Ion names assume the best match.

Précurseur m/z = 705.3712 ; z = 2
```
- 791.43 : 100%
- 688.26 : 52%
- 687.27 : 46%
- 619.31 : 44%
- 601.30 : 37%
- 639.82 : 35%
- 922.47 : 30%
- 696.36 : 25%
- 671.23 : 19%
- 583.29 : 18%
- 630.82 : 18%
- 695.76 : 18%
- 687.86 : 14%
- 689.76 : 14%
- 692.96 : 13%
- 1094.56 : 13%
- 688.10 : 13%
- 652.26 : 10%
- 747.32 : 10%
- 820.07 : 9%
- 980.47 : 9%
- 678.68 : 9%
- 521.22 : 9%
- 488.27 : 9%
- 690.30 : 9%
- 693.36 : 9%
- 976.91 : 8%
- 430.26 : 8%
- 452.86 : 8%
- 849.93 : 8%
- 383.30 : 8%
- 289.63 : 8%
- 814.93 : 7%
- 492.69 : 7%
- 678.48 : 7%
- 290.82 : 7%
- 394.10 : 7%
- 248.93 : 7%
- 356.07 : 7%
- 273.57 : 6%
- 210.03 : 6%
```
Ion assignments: y(7) = 791.43, b(6) = 619.31, b(6)-18 = 601.30, y(8) = 922.47, prec-18^2 = 696.36, y(10) = 1094.56, b(9) = 980.47, b(5) = 488.27, y(4) = 430.26
Assignment: TLTATMPTYLNAL
Reliability: moderate
Measured neutral mass: 1408.728 Da

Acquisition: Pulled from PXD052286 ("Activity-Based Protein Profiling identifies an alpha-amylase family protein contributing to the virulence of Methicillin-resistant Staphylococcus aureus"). Biological source: Staphylococcus aureus. The proteins underwent trypsin digestion. MS instrument: LTQ Orbitrap | fragmentation: CID.